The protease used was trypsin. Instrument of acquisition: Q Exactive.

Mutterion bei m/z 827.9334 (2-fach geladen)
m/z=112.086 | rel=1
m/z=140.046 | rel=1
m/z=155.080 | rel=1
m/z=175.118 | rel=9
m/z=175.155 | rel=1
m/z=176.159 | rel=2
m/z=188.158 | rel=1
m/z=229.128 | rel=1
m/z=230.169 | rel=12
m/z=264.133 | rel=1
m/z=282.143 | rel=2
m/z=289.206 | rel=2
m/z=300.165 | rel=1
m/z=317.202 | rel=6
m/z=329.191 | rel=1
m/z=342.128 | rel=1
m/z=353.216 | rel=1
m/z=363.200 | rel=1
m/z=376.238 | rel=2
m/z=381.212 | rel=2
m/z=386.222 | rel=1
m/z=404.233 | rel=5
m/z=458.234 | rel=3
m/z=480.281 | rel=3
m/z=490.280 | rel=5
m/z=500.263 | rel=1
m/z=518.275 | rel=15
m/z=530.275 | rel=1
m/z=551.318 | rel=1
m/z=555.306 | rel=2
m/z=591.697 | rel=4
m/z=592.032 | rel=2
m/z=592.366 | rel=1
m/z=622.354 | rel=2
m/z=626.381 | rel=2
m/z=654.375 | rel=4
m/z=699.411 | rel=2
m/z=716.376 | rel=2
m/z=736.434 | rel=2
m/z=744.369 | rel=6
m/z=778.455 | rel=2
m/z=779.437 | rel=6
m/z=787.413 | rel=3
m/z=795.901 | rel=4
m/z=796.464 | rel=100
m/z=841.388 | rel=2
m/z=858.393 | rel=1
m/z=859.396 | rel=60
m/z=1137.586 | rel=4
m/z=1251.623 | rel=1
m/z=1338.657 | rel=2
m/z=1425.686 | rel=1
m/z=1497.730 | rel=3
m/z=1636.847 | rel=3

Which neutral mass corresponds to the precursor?
Applying (m/z − 1.00728) × 2 yields 1653.852 Da.

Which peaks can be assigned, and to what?
175.118 y1+ | 699.411 y7+ | 796.464 y8+ | 1137.586 y11+ | 1251.623 y12+ | 317.202 b1+ | 404.233 b2+ | 518.275 b3+ | 744.369 b5+ | 859.396 b6+ | 1338.657 b11+ | 229.128 y2-NH3+ | 300.165 y3-NH3+ | 778.455 y8-H2O+ | 779.437 y8-NH3+ | 386.222 b2-H2O+ | 500.263 b3-H2O+ | 841.388 b6-H2O+ | 289.206 a1+ | 376.238 a2+ | 490.280 a3+ | 716.376 a5+ | 264.133 internal PPS-H2O | 282.143 internal PPS | 342.128 internal PED | 381.212 internal PPSV | 480.281 internal PPSVV | 551.318 internal PPSVVA | 112.086 imm R-NH3 | 230.169 intact tag

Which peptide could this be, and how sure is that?
[TMT6plex]-SSNPEDPPSVVAAR (prob. 0.99)

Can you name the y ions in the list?
y1, y7, y8, y11 and y12.

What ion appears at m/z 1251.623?
mz=1251.623; ion=y12+; description=the last 12 residues (NPEDPPSVVAAR), charge 1+